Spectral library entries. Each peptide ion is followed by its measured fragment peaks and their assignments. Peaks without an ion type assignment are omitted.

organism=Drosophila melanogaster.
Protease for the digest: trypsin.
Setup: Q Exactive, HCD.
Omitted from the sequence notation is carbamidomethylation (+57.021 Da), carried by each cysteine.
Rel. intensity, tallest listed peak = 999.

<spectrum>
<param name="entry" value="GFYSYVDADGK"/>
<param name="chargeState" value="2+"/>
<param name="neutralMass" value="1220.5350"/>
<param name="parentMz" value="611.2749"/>
<data>
  <Peak mz="120.081" intensity="446" assignment="imm. F"/>
  <Peak mz="129.102" intensity="323" assignment="y1-H2O"/>
  <Peak mz="130.086" intensity="140" assignment="y1-NH3"/>
  <Peak mz="136.076" intensity="999" assignment="imm. Y"/>
  <Peak mz="147.113" intensity="140" assignment="y1"/>
  <Peak mz="177.102" intensity="383" assignment="a2"/>
  <Peak mz="204.135" intensity="231" assignment="y2"/>
  <Peak mz="319.161" intensity="120" assignment="y3"/>
  <Peak mz="505.224" intensity="145" assignment="y5"/>
</data>
</spectrum>
Estimated probability: 0.99

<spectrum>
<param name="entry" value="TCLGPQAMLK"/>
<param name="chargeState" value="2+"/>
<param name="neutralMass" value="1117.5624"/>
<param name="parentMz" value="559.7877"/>
<data>
  <Peak mz="101.072" intensity="422" assignment="imm. Q"/>
  <Peak mz="129.102" intensity="467" assignment="y1-H2O"/>
  <Peak mz="130.087" intensity="344" assignment="y1-NH3"/>
  <Peak mz="133.043" intensity="405" assignment="imm. C(cam)"/>
  <Peak mz="147.113" intensity="539" assignment="y1"/>
  <Peak mz="234.091" intensity="480" assignment="a2"/>
  <Peak mz="260.197" intensity="185" assignment="y2"/>
  <Peak mz="262.085" intensity="999" assignment="b2"/>
  <Peak mz="283.139" intensity="320" assignment="internal GPQ"/>
  <Peak mz="297.156" intensity="502" assignment="internal PQA"/>
  <Peak mz="331.141" intensity="174" assignment="internal CLG"/>
  <Peak mz="354.177" intensity="526" assignment="internal GPQA"/>
  <Peak mz="391.238" intensity="238" assignment="y3"/>
  <Peak mz="428.196" intensity="206" assignment="internal CLGP"/>
  <Peak mz="462.271" intensity="265" assignment="y4"/>
  <Peak mz="687.389" intensity="329" assignment="y6"/>
  <Peak mz="744.404" intensity="575" assignment="y7"/>
  <Peak mz="857.495" intensity="178" assignment="y8"/>
</data>
</spectrum>
Estimated probability: 0.99

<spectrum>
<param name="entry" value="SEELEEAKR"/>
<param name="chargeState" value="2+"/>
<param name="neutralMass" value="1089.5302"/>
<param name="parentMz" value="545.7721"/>
<data>
  <Peak mz="102.055" intensity="219" assignment="imm. E"/>
  <Peak mz="175.119" intensity="572" assignment="y1"/>
  <Peak mz="189.087" intensity="999" assignment="a2"/>
  <Peak mz="199.071" intensity="80" assignment="b2-H2O"/>
  <Peak mz="200.139" intensity="66" assignment="internal AK"/>
  <Peak mz="215.139" intensity="197" assignment="internal EL-CO"/>
  <Peak mz="217.082" intensity="921" assignment="b2"/>
  <Peak mz="225.123" intensity="70" assignment="internal EL-H2O"/>
  <Peak mz="231.098" intensity="51" assignment="internal EE-CO"/>
  <Peak mz="241.081" intensity="63" assignment="internal EE-H2O"/>
  <Peak mz="243.133" intensity="119" assignment="internal EL"/>
  <Peak mz="259.092" intensity="116" assignment="internal EE"/>
  <Peak mz="286.187" intensity="70" assignment="y2-NH3"/>
  <Peak mz="303.215" intensity="80" assignment="y2"/>
  <Peak mz="307.668" intensity="56" assignment="y5-H2O++"/>
  <Peak mz="328.114" intensity="71" assignment="b3-H2O"/>
  <Peak mz="346.124" intensity="265" assignment="b3"/>
  <Peak mz="357.222" intensity="91" assignment="y3-NH3"/>
  <Peak mz="373.215" intensity="50" assignment="y6++"/>
  <Peak mz="374.250" intensity="303" assignment="y3"/>
  <Peak mz="428.730" intensity="67" assignment="y7-H2O++"/>
  <Peak mz="485.284" intensity="67" assignment="y4-H2O"/>
  <Peak mz="486.267" intensity="50" assignment="y4-NH3"/>
  <Peak mz="503.294" intensity="453" assignment="y4"/>
  <Peak mz="614.327" intensity="109" assignment="y5-H2O"/>
  <Peak mz="632.336" intensity="690" assignment="y5"/>
  <Peak mz="745.420" intensity="548" assignment="y6"/>
  <Peak mz="856.455" intensity="125" assignment="y7-H2O"/>
  <Peak mz="874.463" intensity="514" assignment="y7"/>
</data>
</spectrum>
Estimated probability: 0.99

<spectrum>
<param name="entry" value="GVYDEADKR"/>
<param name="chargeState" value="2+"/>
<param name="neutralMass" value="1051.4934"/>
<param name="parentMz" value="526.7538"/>
<data>
  <Peak mz="129.102" intensity="999" assignment="a2"/>
  <Peak mz="136.076" intensity="817" assignment="imm. Y"/>
  <Peak mz="157.097" intensity="104" assignment="b2"/>
  <Peak mz="158.093" intensity="72" assignment="y1-NH3"/>
  <Peak mz="175.119" intensity="415" assignment="y1"/>
  <Peak mz="251.103" intensity="78" assignment="internal YD-CO"/>
  <Peak mz="279.098" intensity="118" assignment="internal YD"/>
  <Peak mz="303.213" intensity="536" assignment="y2"/>
  <Peak mz="489.278" intensity="70" assignment="y4"/>
  <Peak mz="618.320" intensity="167" assignment="y5"/>
  <Peak mz="733.348" intensity="158" assignment="y6"/>
  <Peak mz="896.411" intensity="154" assignment="y7"/>
</data>
</spectrum>
Estimated probability: 0.99